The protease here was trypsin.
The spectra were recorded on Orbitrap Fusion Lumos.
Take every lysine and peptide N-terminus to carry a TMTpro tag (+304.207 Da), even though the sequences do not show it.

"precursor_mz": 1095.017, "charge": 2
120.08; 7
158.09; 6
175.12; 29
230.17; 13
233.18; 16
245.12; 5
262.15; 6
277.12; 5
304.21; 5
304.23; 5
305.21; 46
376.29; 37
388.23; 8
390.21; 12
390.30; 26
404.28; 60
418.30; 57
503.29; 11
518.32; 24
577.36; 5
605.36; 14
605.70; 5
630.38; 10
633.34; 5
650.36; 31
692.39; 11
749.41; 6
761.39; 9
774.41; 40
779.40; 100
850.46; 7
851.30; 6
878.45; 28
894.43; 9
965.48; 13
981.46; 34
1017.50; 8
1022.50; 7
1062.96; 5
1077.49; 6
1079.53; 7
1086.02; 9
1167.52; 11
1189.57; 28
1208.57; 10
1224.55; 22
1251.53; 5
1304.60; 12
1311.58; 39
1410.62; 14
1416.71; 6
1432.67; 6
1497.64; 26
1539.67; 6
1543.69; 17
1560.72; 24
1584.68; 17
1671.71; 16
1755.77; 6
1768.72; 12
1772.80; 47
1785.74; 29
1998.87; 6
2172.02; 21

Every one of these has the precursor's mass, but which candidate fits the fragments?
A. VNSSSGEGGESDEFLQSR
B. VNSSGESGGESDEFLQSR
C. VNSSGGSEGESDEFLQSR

The answer is B.

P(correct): 99%
Fragment ions: 779.40 (y6); 404.28 (b1); 305.21 (whole tag); 1311.58 (y12); 376.29 (a1); 981.46 (y8); 650.36 (y5); 175.12 (y1); 1785.74 (y17); 878.45 (b6); 1497.64 (y14); 518.32 (b2); 1224.55 (y11); 1584.68 (y15); 1671.71 (y16); 605.36 (b3); 1410.62 (b12); 965.48 (b7); 390.21 (y3); 1768.72 (y17-NH3); 503.29 (y4); 1167.52 (y10); 692.39 (b4); 1208.57 (b10); 894.43 (y7); 761.39 (y6-H2O); 1086.02 (precursor-H2O²⁺); 1022.50 (b8); 120.08 (imm. F); 1079.53 (b9); 850.46 (a6); 1539.67 (b13); 749.41 (b5); 262.15 (y2); 158.09 (y1-NH3); 277.12 (EF internal); 577.36 (a3); 633.34 (y5-NH3); 245.12 (y2-NH3)